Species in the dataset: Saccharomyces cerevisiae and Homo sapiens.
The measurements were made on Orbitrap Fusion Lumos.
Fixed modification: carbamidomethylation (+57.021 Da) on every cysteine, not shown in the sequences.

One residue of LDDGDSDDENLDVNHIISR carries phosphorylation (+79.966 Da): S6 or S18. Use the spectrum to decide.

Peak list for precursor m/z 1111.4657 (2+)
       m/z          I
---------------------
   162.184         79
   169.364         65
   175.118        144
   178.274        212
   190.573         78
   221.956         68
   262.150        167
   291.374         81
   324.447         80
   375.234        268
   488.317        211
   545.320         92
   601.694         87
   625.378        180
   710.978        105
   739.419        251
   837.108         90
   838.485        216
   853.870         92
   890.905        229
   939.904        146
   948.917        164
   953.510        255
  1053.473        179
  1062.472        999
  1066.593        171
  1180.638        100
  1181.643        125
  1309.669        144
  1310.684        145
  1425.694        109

Looking at y3 at 375.234, y6 at 739.419 and y8 at 953.510, the match is with S6, not with S18. The site is S6, that is, LDDGDS[+79.9663]DDENLDVNHIISR.

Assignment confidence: firm
Assignments: 1062.47 = precursor-H3PO4++, 375.23 = y3, 953.51 = y8, 739.42 = y6, 890.91 = y16-H3PO4++, 838.49 = y7, 488.32 = y4, 625.38 = y5, 1066.59 = y9, 262.15 = y2, 939.90 = y16++, 1310.68 = y11 isotope, 1309.67 = y11, 175.12 = y1, 1181.64 = y10 isotope, 1180.64 = y10, 853.87 = y14++